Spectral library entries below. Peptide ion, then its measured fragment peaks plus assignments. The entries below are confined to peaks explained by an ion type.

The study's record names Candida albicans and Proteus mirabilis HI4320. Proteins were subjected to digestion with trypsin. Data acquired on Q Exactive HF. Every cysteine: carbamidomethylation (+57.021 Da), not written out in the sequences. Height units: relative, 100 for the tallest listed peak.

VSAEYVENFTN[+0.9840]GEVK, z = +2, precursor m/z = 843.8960
peak 120.081 33 [F immonium]
peak 129.102 29 [y_1-H2O]
peak 130.086 18 [y_1-NH3]
peak 131.081 39 [internal SA-CO]
peak 136.075 100 [Y immonium]
peak 147.112 39 [y_1]
peak 159.076 63 [internal SA]
peak 159.113 27 [a_2]
peak 169.097 88 [b_2-H2O]
peak 173.092 18 [internal AE-CO]
peak 187.071 21 [internal GE]
peak 187.107 28 [b_2]
peak 201.086 45 [internal AE]
peak 201.123 17 [internal VE-CO]
peak 229.117 27 [internal VE]
peak 235.144 35 [internal YV-CO]
peak 240.134 83 [b_3-H2O]
peak 246.181 46 [y_2]
peak 258.144 23 [b_3]
peak 263.138 23 [internal YV]
peak 265.118 22 [internal EY-CO]
peak 270.108 13 [internal SAE-H2O]
peak 288.118 64 [internal SAE]
peak 293.112 26 [internal EY]
peak 302.096 40 [internal N[+0.9840]GE]
peak 364.147 17 [internal AEY]
peak 369.177 17 [b_4-H2O]
peak 387.185 28 [b_4]
peak 403.146 14 [internal TN[+0.9840]GE]
peak 432.245 65 [y_4]
peak 451.181 31 [internal SAEY]
peak 547.270 36 [y_5]
peak 550.244 14 [b_5]
peak 648.315 50 [y_6]
peak 795.382 33 [y_7]
peak 909.432 49 [y_8]
peak 1020.457 13 [y_9-H2O]
peak 1038.470 50 [y_9]
peak 1137.538 41 [y_10]
peak 1300.590 28 [y_11]
How sure: confident, 99%

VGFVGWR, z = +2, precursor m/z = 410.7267
peak 120.081 100 [F immonium]
peak 129.102 18 [a_2]
peak 157.097 9 [b_2]
peak 158.093 16 [y_1-NH3]
peak 159.092 13 [W immonium]
peak 175.118 35 [y_1]
peak 401.194 14 [y_3-NH3]
peak 418.219 28 [y_3]
peak 517.289 17 [y_4]
peak 664.359 11 [y_5]
peak 721.372 41 [y_6]
How sure: confident, 99%

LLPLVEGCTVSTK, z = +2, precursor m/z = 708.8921
peak 129.103 21 [y_1-H2O]
peak 130.086 9 [y_1-NH3]
peak 147.113 20 [y_1]
peak 199.180 63 [a_2]
peak 227.175 21 [b_2]
peak 248.161 14 [y_2]
peak 286.141 6 [internal VEG]
peak 310.213 40 [internal PLV]
peak 324.230 11 [b_3]
peak 335.193 51 [y_3]
peak 347.100 7 [internal EGC]
peak 434.261 20 [y_4]
peak 439.255 16 [internal PLVE]
peak 535.311 14 [y_5]
peak 695.336 11 [y_6]
peak 752.361 59 [y_7]
peak 863.395 11 [y_8-H2O]
peak 881.401 72 [y_8]
peak 980.471 100 [y_9]
peak 1093.551 34 [y_10]
peak 1190.613 18 [y_11]
How sure: confident, 99%